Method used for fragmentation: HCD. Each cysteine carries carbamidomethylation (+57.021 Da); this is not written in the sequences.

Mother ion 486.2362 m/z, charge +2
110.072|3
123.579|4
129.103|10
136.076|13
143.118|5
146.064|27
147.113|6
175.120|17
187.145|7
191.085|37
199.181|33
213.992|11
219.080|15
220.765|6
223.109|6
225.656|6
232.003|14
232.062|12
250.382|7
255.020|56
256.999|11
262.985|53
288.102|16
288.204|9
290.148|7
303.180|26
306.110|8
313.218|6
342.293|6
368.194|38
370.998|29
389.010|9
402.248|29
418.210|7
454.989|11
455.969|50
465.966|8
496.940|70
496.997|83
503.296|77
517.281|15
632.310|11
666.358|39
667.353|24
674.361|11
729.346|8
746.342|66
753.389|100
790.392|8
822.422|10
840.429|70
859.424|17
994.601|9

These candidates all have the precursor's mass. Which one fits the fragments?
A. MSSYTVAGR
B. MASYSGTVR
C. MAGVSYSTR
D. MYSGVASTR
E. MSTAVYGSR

(A)

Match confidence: high, 99%
Fragment annotation: Y immonium 136.076; y1+ 175.120; a2+ 191.085; b2+ 219.080; b3-H2O+ 288.102; y3+ 303.180; b3+ 306.110; y7-H2O++ 368.194; y4+ 402.248; y5+ 503.296; y6+ 666.358; y7+ 753.389; y8-H2O+ 822.422; y8+ 840.429